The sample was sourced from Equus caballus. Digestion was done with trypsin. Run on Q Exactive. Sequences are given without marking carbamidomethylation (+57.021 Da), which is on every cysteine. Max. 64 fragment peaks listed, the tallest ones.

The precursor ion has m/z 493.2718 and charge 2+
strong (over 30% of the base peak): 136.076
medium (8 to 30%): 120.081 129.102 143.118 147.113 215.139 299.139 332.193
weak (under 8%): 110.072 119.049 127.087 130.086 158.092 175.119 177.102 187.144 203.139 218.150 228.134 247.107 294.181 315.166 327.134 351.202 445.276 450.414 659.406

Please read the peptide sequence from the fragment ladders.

Precursor at m/z 493.2718 and 2+, hence neutral mass 984.529 Da.

y series, reading in from the C-terminus, initial value water plus a proton (19.018):
y1 147.113: +128.095 = K
y2 218.150: +71.037 = A
y3 332.193: +114.043 = N
y4 445.276: +113.083 = L/I
y6 659.406: +214.130 = possibly L/I + T
From: last y ion; to: whole peptide (MH+); difference: 326.13 = maybe Y + Y

Together the steps give (326.13 Da)(214.130 Da)LNAK, with each open stretch written as its mass. Read L as L or I.

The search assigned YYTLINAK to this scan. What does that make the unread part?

326.13: YY, 326.127 by calculation
214.130: TL, 214.132 by calculation
Whole peptide: calculated 984.528 Da, measured 984.529.

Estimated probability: 99%
Matched peaks: immonium Y at 136.076 | y1-H2O at 129.102 | y1 at 147.113 | a2 at 299.139 | y3 at 332.193 | int TL at 215.139 | y1-NH3 at 130.086 | int IN at 228.134 | int TL-CO at 187.144 | y6 at 659.406 | y4 at 445.276 | y3-NH3 at 315.166 | y2 at 218.150 | b2 at 327.134